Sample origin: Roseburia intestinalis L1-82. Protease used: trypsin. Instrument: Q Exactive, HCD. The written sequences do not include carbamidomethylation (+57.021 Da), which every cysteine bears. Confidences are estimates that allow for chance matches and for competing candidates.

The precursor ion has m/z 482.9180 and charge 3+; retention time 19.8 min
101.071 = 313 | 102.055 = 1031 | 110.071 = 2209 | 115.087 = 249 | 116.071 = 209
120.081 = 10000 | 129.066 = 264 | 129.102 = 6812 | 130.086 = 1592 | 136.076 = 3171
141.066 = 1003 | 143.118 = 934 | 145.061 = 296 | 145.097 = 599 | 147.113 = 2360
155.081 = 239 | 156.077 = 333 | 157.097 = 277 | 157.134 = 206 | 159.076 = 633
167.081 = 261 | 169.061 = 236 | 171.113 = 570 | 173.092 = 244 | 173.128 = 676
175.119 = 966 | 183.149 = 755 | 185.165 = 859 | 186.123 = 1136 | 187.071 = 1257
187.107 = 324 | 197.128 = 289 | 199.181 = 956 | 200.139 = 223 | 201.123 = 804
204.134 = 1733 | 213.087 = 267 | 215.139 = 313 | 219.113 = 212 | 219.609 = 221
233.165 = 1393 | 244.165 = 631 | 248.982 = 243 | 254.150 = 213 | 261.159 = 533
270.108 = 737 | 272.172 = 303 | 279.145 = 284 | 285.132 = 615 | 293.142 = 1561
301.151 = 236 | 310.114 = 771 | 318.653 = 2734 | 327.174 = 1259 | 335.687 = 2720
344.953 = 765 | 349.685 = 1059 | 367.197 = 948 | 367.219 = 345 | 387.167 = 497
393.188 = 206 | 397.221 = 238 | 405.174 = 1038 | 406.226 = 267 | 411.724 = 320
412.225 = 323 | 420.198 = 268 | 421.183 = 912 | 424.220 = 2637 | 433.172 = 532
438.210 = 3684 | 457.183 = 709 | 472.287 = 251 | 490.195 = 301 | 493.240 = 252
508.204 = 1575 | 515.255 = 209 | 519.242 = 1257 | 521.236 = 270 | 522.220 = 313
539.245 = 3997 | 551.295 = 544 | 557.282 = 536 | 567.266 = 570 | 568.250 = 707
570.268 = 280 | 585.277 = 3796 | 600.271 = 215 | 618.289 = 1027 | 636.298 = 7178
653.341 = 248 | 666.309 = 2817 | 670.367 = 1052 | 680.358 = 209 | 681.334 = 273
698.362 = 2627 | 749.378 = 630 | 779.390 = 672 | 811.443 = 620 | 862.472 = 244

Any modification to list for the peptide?
Yes - deamidation on N9.

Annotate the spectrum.
y1 at 147.113, y2 at 204.134, y3 at 367.197, y4 at 424.220, y5 at 539.245, y6 at 636.298, y6²⁺ at 318.653, y7 at 749.378, y8 at 862.472, b2 at 186.123, b3 at 301.151, b4 at 438.210, b4²⁺ at 219.609, b5 at 585.277, b5²⁺ at 293.142, b6 at 698.362, b6²⁺ at 349.685, b7 at 811.443, b7²⁺ at 406.226, y1-H2O at 129.102, y1-NH3 at 130.086, y2-NH3 at 187.107, y5-NH3 at 522.220, b4-H2O at 420.198, b4-NH3 at 421.183, b5-H2O at 567.266, b5-NH3 at 568.250, b6-NH3 at 681.334, b7-H2O²⁺ at 397.221, a5 at 557.282, a6 at 670.367, internal PN(deam) at 213.087, internal FI-CO at 233.165, internal FI at 261.159, internal PN(deam)G at 270.108, internal HF at 285.132, internal GDH at 310.114, internal PN(deam)GY at 433.172, internal GDHF at 457.183, internal PN(deam)GYG at 490.195, Imm-H at 110.071, Imm-F at 120.081, Imm-Y at 136.076

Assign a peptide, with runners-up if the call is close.
* KGDHFILPN(deam)GYGK (confidence 99%)

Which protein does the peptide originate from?
Beta-glucosidase (bglA, A0AAQ2Z6L0), residues 741 to 753; number of other genes with the same peptide: 1.